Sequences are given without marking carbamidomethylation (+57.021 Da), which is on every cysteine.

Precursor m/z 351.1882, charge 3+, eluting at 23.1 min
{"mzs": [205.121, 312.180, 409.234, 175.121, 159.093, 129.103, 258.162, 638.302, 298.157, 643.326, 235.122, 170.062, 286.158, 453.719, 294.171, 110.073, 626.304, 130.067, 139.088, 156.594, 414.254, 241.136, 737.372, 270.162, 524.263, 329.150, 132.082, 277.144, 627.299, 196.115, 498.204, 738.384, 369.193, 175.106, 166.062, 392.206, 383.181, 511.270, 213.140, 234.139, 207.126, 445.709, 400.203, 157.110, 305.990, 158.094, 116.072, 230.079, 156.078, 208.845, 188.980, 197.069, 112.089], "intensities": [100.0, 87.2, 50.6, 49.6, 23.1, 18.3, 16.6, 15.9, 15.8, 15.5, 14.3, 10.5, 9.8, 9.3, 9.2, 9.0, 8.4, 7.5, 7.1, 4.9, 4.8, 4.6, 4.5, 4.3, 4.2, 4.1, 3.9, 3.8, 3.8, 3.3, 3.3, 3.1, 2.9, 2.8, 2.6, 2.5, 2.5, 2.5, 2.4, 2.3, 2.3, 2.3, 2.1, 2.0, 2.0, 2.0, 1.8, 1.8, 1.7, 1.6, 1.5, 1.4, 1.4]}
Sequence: KWVNDPHR
Estimated confidence: almost certain, 99%
Other contenders: none found
PTMs: none
Bond coverage: 6 of 7
Source protein: Golgi phosphoprotein 3 (GOLPH3, Q9H4A6)
Stretches of unproven order: K1-W2
Identified fragments:
imm. H 110.073
imm. R-NH3 112.089
y(2)^2 156.594
y(1)-H2O 157.110
b(2)^2 158.094
imm. W 159.093
y(1) 175.121
y(3)^2 205.121
int. PH-CO 207.126
int. ND 230.079
int. PH 235.122
int. WV-CO 258.162
int. WV 286.158
y(2)-H2O 294.171
b(2)-NH3 298.157
y(2) 312.180
int. VND 329.150
y(6)^2 369.193
y(3)-NH3 392.206
int. WVN 400.203
y(3) 409.234
b(3) 414.254
y(7)-NH3^2 453.719
b(4)-NH3 511.270
y(4) 524.263
b(5)-NH3 626.304
y(5) 638.302
b(5) 643.326
y(6) 737.372

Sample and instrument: Sample species: Homo sapiens. Fragmentation = HCD.